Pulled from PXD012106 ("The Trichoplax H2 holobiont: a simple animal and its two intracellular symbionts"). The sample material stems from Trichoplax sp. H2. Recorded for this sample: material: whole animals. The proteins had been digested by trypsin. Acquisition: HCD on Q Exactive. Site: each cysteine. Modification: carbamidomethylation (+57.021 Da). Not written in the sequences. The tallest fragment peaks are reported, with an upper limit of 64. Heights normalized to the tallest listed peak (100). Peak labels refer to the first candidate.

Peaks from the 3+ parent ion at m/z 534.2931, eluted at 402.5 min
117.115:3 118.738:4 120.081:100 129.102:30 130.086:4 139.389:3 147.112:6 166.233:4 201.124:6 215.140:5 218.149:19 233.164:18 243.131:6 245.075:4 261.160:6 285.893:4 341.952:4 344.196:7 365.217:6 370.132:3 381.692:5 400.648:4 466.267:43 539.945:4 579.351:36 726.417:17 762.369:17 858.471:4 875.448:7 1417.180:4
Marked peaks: y1 +K = 147.112, y2 +A = 218.149, y3 +F = 365.217, y4 +T = 466.267, y5 +L = 579.351, y6 +F = 726.417, b6 = 762.369, b6^2+ = 381.692, b7 +L = 875.448, y1-H2O = 129.102, y1-NH3 = 130.086, y2-NH3 = 201.124, LT internal = 215.140, LF-CO internal = 233.164, ED internal = 245.075, LF internal = 261.160, Imm-F = 120.081
Best match: FKELEDLFLTFAK (almost certain, 99%)
Bonds covered: 7 of 12; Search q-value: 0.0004; Residues whose order the peaks leave open: F1-D6